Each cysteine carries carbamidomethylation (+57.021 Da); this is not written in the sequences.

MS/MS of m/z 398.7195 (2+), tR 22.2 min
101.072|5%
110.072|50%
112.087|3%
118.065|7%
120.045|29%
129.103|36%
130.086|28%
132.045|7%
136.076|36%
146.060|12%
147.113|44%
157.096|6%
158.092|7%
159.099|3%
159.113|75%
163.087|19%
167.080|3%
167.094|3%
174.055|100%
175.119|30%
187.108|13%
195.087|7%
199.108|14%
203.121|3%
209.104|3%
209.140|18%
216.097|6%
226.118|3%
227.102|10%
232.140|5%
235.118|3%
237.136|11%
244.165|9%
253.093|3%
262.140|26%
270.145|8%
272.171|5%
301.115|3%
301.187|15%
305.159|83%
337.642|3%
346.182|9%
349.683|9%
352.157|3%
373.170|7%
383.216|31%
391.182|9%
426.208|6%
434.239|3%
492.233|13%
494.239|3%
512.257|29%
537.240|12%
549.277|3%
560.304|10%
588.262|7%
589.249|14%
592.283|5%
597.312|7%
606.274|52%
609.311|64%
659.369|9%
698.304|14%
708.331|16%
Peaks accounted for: 110.072 imm H, 147.113 y1, 129.103 y1-H2O, 130.086 y1-NH3, 209.140 a2, 537.240 b5, 237.136 b2, 560.304 y5, 659.369 y6, 101.072 imm Q, 352.157 b3
Peptide call: HVDGQIK
Estimated confidence: low, 40%
Next best: HVLGQDK - very low, 25%
Measured neutral mass: 795.424 Da

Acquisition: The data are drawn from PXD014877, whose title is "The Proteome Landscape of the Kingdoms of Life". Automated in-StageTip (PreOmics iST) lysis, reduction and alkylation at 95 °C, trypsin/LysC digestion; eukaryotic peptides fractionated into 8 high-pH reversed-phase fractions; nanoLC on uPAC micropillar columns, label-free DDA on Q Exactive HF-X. The sample: organism: Gallus gallus; fraction: high-pH fraction 7. Proteolytic enzyme: trypsin. Peptides were fragmented with HCD.